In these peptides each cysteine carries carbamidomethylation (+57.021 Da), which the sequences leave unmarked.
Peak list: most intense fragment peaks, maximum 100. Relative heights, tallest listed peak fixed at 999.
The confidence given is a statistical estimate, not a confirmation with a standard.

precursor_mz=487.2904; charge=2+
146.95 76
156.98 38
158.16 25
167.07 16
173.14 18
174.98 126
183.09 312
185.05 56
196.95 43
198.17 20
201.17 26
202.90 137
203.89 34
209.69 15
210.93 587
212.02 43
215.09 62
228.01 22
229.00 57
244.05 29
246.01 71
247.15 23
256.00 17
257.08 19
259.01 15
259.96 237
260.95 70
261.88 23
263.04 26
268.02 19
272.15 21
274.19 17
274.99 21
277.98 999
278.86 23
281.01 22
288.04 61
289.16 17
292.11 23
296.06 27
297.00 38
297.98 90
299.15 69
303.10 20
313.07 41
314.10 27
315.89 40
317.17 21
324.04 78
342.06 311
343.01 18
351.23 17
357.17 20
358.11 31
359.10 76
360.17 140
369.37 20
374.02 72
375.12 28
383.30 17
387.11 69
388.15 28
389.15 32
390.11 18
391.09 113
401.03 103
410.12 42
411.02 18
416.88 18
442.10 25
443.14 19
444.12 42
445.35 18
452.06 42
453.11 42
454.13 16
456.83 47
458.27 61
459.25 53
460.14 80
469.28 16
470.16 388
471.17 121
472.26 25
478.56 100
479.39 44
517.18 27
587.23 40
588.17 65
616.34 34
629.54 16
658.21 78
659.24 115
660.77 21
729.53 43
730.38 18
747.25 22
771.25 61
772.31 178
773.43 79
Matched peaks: 342.06 is y3-NH3 | 202.90 is b2 | 174.98 is y1 or a2 | 297.98 is b3-H2O | 658.21 is y6 | 359.10 is y3 | 246.01 is y2 | 387.11 is b4 | 288.04 is a3 | 458.27 is y4 | 229.00 is y2-NH3 | 185.05 is b2-H2O | 156.98 is y1-H2O | 228.01 is y2-H2O
Hits:
1) TTLAEVIAR, near certain, 99%
Calculated mass: 972.5604 Da
Precursor error: +6.0 ppm
Bond coverage: 6 of 8
Taxon: Escherichia coli
Order taken from the database: A8-R9

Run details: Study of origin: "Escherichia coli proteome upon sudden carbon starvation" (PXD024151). Source species: Escherichia coli. Sample details: material: cells. Digested with trypsin. Precursors were fragmented using CID; instrument: LTQ Orbitrap Elite. MS2 resolution: low (0.5 m/z tolerance).